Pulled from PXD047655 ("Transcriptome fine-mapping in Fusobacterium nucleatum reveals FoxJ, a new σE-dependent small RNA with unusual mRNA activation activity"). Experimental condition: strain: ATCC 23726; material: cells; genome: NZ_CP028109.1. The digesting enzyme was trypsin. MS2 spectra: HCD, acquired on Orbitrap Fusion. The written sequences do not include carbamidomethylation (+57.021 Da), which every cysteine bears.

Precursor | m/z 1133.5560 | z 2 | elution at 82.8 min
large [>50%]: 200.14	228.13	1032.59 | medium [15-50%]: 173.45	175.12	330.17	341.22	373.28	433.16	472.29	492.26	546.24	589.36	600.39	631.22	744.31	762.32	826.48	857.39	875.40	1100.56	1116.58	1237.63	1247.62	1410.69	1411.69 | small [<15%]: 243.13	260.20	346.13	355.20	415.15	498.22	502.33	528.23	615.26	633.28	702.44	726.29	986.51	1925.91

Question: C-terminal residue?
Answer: Residue: arginine (R).

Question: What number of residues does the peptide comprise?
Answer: Its length is 19 residues.

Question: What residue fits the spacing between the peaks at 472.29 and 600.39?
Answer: A gap of 128.10 fits lysine (K), residue mass 128.09.

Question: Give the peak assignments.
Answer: y1 at 175.12, y4 at 472.29, y5 at 600.39, y7 at 826.48, y8 at 986.51, y9 at 1100.56, y10 at 1247.62, y11 at 1410.69, y16 at 1925.91, b2 at 228.13, b3 at 341.22, a2 at 200.14, internal DTI at 330.17, internal PEK at 355.20, y11 isotope at 1411.69

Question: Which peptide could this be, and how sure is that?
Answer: NIIEGDTIYFNCPEKPVTR [90%]